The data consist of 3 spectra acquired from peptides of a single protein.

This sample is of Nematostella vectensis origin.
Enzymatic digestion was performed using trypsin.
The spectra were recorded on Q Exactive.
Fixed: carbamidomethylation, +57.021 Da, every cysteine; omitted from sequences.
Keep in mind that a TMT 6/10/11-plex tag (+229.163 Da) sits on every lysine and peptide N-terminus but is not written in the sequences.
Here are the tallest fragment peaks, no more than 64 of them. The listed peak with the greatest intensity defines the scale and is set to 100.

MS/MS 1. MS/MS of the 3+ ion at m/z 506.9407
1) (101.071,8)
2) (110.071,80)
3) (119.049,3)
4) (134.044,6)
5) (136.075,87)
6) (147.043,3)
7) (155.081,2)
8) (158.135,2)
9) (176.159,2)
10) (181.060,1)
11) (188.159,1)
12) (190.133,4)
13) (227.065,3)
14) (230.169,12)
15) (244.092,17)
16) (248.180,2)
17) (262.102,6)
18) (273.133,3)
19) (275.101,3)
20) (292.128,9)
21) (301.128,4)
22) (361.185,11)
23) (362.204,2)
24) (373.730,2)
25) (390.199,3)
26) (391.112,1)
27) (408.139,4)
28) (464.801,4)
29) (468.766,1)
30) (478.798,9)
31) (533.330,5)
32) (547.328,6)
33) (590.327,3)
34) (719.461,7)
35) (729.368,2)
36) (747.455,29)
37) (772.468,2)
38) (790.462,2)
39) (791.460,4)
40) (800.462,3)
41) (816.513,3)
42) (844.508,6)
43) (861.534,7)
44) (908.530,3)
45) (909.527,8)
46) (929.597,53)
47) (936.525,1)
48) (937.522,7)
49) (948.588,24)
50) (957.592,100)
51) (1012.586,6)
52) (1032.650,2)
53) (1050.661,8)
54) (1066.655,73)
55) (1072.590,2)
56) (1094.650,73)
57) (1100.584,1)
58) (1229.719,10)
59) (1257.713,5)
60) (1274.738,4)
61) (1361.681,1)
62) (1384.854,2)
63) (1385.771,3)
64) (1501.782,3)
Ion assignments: 101.071 Q immonium | 110.071 H immonium | 134.044 y1 | 136.075 Y immonium | 230.169 whole tag | 244.092 y2-H2O | 262.102 y2 | 273.133 internal HY-CO | 292.128 internal YQ | 301.128 internal HY | 362.204 a1 | 390.199 b1 | 408.139 y3-NH3 | 719.461 a2 | 747.455 b2 | 816.513 a3 | 844.508 b3 | 929.597 a4 | 957.592 b4 | 1066.655 a5 | 1094.650 b5 | 1229.719 a6 | 1257.713 b6 | 1385.771 b7
Sequence: CKPLHYQD (prob. 99%)

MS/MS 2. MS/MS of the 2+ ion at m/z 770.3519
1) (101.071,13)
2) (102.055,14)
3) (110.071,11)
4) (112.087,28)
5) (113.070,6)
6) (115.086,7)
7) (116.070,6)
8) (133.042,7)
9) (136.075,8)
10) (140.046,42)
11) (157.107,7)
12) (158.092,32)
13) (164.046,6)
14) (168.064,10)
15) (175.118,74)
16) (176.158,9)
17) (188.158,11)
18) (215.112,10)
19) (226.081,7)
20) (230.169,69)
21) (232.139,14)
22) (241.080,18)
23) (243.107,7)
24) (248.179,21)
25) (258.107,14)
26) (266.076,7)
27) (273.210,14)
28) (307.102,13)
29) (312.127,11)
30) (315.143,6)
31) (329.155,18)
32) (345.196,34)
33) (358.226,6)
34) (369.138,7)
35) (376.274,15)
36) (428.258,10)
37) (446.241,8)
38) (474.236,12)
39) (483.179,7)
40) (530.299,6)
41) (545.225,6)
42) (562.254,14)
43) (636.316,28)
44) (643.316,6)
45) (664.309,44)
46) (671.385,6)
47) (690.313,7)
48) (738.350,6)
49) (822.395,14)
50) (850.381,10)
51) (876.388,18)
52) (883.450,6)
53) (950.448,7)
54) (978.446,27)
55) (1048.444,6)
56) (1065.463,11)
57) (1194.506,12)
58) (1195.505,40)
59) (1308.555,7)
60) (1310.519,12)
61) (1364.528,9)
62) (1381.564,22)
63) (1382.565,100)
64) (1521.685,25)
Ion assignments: 101.071 Q immonium | 102.055 E immonium | 112.087 R-NH3 immonium | 157.107 y1-H2O | 158.092 y1-NH3 | 175.118 y1 | 215.112 y2-NH3 | 230.169 whole tag | 232.139 y2 | 315.143 internal WQ | 329.155 y3-NH3 | 345.196 b1 | 446.241 a2 | 474.236 b2 | 545.225 y5-NH3 | 562.254 y5 | 636.316 a3 | 664.309 b3 | 690.313 y6 | 822.395 a4 | 850.381 b4 | 876.388 y7 | 950.448 a5 | 978.446 b5 | 1048.444 b6-NH3 | 1195.505 y9 | 1308.555 b8
Sequence: DEW(+3.99)WQSENGR (prob. 90%)

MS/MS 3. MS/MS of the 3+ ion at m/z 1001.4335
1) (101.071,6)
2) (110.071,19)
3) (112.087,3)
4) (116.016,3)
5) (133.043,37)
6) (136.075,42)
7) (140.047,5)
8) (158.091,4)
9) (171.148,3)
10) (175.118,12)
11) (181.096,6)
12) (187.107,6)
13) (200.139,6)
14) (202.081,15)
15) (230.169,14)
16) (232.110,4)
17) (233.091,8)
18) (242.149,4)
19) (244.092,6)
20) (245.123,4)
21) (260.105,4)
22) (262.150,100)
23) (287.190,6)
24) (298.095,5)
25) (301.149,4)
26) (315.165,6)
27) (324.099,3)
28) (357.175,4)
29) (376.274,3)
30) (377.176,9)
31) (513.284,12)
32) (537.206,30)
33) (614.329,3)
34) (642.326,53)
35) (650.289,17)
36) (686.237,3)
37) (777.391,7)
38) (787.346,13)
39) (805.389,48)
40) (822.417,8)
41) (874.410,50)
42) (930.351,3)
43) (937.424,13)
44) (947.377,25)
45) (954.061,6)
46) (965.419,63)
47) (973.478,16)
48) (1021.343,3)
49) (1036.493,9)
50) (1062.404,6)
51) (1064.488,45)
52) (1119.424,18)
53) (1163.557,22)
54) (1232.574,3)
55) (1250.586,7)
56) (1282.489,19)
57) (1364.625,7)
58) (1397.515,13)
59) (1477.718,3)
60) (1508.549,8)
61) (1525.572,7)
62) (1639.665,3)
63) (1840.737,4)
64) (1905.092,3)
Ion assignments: 101.071 Q immonium | 110.071 H immonium | 112.087 R-NH3 immonium | 133.043 C(cam) immonium | 136.075 Y immonium | 158.091 y1-NH3 | 175.118 y1 | 187.107 internal VS | 202.081 internal SN | 230.169 whole tag | 242.149 internal LQ | 244.092 internal QD | 245.123 y2-NH3 | 260.105 y4-H2O^2 | 262.150 y2 | 287.190 b1 | 298.095 internal CH | 301.149 internal VSN | 315.165 internal SNL | 324.099 internal YC | 357.175 internal LQD | 377.176 y3 | 513.284 b3 | 537.206 y4 | 614.329 a4 | 642.326 b4 | 650.289 y5 | 777.391 a5 | 787.346 y6 | 805.389 b5 | 930.351 y7-NH3 | 937.424 a6 | 947.377 y7 | 965.419 b6 | 1036.493 a7 | 1062.404 y8 | 1064.488 b7 | 1119.424 y9 | 1163.557 b8 | 1232.574 b9-H2O | 1250.586 b9 | 1282.489 y10 | 1364.625 b10 | 1397.515 y11 | 1477.718 b11 | 1508.549 y12-NH3 | 1525.572 y12
Sequence: GPEEYCVVSNLQDYGDCHICDSR (prob. 99%)

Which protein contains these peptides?
Laminin subunit beta-1 (NEMVEDRAFT_v1g187372, A7S9X8).